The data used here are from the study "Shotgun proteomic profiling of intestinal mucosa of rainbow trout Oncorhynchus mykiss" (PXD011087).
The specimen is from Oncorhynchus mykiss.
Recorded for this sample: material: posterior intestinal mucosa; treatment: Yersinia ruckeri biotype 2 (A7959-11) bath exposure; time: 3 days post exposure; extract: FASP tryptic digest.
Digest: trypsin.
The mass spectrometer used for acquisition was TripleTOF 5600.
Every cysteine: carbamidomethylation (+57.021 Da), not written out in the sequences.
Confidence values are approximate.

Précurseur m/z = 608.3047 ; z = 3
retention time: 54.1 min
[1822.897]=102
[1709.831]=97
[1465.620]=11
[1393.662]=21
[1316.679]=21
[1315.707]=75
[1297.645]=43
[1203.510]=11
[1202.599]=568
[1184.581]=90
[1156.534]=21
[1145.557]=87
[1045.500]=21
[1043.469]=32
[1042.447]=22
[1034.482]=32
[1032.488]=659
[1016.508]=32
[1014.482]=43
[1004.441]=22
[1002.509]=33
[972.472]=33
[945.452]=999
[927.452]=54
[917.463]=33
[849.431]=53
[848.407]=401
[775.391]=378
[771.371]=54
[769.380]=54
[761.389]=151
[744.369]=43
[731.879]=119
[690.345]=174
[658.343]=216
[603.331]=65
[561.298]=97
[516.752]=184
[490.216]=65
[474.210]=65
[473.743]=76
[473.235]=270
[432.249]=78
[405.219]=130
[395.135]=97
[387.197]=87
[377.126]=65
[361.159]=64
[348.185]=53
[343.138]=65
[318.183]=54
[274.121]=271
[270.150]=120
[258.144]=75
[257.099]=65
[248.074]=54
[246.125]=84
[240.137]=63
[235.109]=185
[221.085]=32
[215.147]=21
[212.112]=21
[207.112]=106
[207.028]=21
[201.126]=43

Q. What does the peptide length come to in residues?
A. Its length is 16 residues.

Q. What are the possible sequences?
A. LCSFLGLSPSAEEKER 99%

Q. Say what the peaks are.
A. 432.249: y3 | 561.298: y4 | 690.345: y5 | 761.389: y6 | 848.407: y7 | 945.452: y8 | 473.235: y8++ | 1032.488: y9 | 516.752: y9++ | 1145.557: y10 | 1202.599: y11 | 1315.707: y12 | 658.343: y12++ | 731.879: y13++ | 775.391: y14++ | 1709.831: y15 | 274.121: b2 | 361.159: b3 | 927.452: y8-H2O | 1014.482: y9-H2O | 1184.581: y11-H2O | 343.138: b3-H2O | 490.216: b4-H2O | 246.125: a2 | 1822.897: parent | 207.112: internal-SF-CO | 235.109: internal-SF | 258.144: internal-EK | 318.183: internal-FLG | 377.126: internal-CSF-H2O | 395.135: internal-CSF

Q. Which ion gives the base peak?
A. m/z 945.452 corresponds to y8, i.e. the last 8 residues (PSAEEKER), charge 1+.

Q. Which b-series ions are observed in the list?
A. b2 and b3.

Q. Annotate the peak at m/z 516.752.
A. The signal at m/z 516.752 is annotated y9++: the last 9 residues (SPSAEEKER), charge 2+.